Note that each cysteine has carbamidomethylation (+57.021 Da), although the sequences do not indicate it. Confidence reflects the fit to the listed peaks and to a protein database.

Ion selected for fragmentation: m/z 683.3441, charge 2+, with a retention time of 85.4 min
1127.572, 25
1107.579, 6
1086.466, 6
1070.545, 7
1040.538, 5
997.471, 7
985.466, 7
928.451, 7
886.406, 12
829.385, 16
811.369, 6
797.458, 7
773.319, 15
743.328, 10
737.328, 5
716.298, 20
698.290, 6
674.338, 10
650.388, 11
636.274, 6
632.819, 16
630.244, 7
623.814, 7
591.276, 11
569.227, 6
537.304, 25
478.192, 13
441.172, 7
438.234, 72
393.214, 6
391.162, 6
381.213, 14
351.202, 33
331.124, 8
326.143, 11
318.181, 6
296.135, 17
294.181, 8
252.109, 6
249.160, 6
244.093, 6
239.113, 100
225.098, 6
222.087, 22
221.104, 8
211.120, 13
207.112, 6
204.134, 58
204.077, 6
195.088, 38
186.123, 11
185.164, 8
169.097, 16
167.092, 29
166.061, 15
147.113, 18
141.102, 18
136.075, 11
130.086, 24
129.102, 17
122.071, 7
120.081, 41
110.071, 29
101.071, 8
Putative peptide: no reliable match

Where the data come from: The sample was sourced from Mus musculus. Experimental condition: genotype: wild type. The proteins underwent trypsin digestion. Spectra from Q Exactive Plus, fragmentation method HCD.